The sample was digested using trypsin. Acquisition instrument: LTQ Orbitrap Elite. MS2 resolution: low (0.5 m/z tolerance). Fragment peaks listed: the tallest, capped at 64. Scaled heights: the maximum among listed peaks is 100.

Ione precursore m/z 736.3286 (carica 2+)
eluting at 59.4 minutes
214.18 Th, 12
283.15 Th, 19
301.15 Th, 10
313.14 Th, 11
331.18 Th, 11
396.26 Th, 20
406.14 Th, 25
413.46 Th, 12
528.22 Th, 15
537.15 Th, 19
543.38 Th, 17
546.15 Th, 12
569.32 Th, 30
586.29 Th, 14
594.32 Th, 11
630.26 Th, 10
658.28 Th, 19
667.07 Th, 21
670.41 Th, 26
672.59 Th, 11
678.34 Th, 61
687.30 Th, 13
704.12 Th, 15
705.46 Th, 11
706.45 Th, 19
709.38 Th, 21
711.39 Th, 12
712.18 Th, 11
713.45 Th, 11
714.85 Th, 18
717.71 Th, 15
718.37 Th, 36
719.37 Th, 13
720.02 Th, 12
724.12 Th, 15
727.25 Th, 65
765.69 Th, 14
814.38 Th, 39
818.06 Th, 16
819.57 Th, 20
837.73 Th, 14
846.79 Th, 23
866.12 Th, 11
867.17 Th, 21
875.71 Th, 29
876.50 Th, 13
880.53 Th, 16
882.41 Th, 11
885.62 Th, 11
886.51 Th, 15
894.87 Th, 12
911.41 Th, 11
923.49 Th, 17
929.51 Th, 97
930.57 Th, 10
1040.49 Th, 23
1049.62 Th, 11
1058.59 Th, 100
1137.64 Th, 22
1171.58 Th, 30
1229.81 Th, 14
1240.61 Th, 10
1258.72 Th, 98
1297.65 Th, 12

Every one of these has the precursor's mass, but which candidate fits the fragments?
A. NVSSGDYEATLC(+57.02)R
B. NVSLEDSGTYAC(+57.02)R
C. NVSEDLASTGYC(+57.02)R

B, i.e. NVSLEDSGTYAC(+57.02)R. A count of matched b and y ions gives 9 for A, 17 for B and 10 for C.

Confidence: 99%
Marked peaks:
214.18 b2
283.15 b3-H2O
301.15 b3
396.26 b4-H2O
406.14 y3
543.38 b5
569.32 y4
586.29 y10 2+
658.28 b6
670.41 y5
709.38 y6-H2O
814.38 y7
886.51 b9-NH3
911.41 y8-H2O
929.51 y8
930.57 y8 isotope
1040.49 y9-H2O
1058.59 y9
1137.64 b11
1171.58 y10
1240.61 y11-H2O
1258.72 y11
1297.65 b12